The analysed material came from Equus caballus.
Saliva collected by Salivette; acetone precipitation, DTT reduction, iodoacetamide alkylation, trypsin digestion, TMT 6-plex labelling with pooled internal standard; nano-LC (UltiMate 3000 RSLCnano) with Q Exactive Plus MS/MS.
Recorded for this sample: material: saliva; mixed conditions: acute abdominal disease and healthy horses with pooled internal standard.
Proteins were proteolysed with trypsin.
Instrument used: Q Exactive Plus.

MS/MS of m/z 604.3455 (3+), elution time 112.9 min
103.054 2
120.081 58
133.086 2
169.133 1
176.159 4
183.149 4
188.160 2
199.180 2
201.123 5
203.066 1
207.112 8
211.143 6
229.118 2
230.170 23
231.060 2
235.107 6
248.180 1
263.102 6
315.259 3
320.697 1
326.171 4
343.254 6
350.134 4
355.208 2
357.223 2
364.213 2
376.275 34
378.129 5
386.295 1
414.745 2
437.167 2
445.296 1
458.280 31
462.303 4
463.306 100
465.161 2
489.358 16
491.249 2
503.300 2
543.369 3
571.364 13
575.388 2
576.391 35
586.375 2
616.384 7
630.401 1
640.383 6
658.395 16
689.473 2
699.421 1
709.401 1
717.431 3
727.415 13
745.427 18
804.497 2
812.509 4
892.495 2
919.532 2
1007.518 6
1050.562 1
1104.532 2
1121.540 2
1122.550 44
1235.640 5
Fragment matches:
120.08,imm F
201.12,internal IS
203.07,internal DD-CO
207.11,internal SF-CO
229.12,internal DI
230.17,whole tag
231.06,internal DD
235.11,internal SF
263.10,internal FD
315.26,a1+
343.25,b1+
350.13,internal SFD
376.28,y1+
378.13,internal FDD
437.17,internal SSFD
445.30,y2-H2O+
458.28,b2+
463.31,y2+
465.16,internal SFDD
543.37,a3+
571.36,b3+
576.39,y3+
630.40,a4+
640.38,b4-H2O+
658.40,b4+
689.47,y4+
717.43,a5+
727.42,b5-H2O+
745.43,b5+
804.50,y5+
892.50,b6+
919.53,y6+
1007.52,b7+
1104.53,b8-H2O+
1122.55,b8+
1235.64,b9+
Assignment: [TMT6plex]-LDISSFDDLISK[TMT6plex] 99%
Mods: a TMT 6/10/11-plex tag on the N-terminus and a TMT 6/10/11-plex tag on K12; Elemental formula: C76[13C]8H137N15[15N]2O26; Calculated monoisotopic mass: 1810.0130 Da; Mass error: +0.9 ppm; Backbone bonds with an ion: 11 of 11; Observed mass: 1810.015 Da; Cleavage: one end was not made by the enzyme; Order not fixed by the main ion series: none